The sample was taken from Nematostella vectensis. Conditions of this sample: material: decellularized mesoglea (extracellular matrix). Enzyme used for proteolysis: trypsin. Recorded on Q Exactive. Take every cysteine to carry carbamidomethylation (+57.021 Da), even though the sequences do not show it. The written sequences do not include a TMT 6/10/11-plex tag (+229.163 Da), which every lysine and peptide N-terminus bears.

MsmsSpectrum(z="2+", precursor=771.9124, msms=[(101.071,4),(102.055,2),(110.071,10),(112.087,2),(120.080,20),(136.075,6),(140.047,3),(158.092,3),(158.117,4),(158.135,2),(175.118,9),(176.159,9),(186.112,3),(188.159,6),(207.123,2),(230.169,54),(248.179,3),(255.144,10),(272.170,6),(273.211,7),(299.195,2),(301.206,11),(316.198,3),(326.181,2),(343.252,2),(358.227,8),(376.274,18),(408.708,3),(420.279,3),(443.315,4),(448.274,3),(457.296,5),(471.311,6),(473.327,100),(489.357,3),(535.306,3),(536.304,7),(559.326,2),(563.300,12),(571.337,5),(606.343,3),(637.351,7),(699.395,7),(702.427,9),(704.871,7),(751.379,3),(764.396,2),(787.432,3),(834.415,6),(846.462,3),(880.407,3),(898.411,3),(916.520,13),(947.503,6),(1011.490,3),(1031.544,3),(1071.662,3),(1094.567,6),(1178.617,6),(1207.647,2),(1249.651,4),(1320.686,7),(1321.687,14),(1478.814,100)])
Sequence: AFDSTM[Oxidation]LFLPR, probability 0.99
PTMs: oxidation on M6 | Calculated monoisotopic mass: 1541.8115 Da | Measured neutral mass: 1541.810 Da
Peak labels: 112.087 [R-NH3 immonium], 120.080 [F immonium], 158.092 [y1-NH3], 175.118 [y1], 230.169 [intact tag], 255.144 [y2-NH3], 272.170 [y2], 273.211 [a1], 301.206 [b1], 420.279 [a2], 448.274 [b2], 535.306 [a3], 563.300 [b3], 751.379 [b5], 834.415 [b6-CH4SO], 880.407 [b6-H2O], 898.411 [b6], 916.520 [y8-CH4SO], 947.503 [b7-CH4SO], 1011.490 [b7], 1031.544 [y9-CH4SO], 1094.567 [b8-CH4SO], 1178.617 [y10-CH4SO], 1207.647 [b9-CH4SO]